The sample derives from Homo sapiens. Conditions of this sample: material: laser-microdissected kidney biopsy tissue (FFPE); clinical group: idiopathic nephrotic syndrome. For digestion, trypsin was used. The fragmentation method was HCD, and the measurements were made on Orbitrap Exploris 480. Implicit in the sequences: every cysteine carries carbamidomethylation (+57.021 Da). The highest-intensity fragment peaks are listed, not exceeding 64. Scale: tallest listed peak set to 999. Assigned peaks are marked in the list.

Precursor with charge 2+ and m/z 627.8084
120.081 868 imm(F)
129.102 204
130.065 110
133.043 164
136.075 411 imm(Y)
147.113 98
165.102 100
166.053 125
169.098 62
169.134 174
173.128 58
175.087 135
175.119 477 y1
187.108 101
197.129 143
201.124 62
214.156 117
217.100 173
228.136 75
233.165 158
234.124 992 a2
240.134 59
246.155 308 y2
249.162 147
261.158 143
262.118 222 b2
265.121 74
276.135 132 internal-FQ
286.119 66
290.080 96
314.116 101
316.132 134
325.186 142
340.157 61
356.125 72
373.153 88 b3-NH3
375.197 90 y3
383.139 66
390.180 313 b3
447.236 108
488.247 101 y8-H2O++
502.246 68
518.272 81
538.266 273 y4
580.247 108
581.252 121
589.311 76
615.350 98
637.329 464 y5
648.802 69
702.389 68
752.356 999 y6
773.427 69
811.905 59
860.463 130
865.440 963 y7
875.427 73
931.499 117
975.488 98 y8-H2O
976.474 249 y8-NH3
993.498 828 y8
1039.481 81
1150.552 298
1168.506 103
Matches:
* NFQIDVYEAR (prob. 0.99)
Modified residues: none; Molecular formula: C56H83N15O18; Monoisotopic mass: 1253.6041 Da; Precursor mass error: -1.4 ppm; Bond coverage: 8 of 9; From protein: Kynurenine 3-monooxygenase (KMO, O15229); Protein positions: 31-40; Protein's organism: Homo sapiens; Precursor neutral mass: 1253.602 Da; Residues the ladder does not order: N1-F2